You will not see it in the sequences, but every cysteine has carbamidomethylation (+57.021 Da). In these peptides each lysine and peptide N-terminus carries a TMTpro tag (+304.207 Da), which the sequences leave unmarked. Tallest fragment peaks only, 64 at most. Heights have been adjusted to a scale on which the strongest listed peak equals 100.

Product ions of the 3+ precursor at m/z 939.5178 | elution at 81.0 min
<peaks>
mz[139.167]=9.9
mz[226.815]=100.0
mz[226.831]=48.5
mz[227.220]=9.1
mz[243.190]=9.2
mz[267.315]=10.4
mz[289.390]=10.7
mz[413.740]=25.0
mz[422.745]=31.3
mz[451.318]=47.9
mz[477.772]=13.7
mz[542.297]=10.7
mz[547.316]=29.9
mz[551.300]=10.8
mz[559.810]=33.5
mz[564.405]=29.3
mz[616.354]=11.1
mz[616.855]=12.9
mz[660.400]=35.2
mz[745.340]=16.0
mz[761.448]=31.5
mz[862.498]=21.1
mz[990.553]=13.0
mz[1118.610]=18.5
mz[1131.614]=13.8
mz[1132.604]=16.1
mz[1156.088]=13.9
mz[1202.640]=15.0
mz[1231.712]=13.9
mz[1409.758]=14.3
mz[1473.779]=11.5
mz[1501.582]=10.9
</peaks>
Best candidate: NQLTTQQLINGVAGTDFM(ox)LK (99%)
Elemental formula: C111[13C]14H208N28[15N]4O38S
Calculated monoisotopic mass: 2815.5399 Da
Precursor mass error: -3.0 ppm
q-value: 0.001
Fragment ions:
- 451.318: y1
- 660.400: b3
- 761.448: b4
- 547.316: b2
- 564.405: y2
- 862.498: b5
- 1118.610: b7
- 1202.640: y8
- 1231.712: b8
- 1131.614: y7
- 990.553: b6

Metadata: Proteolysis was carried out with trypsin. Instrument = Orbitrap Fusion Lumos.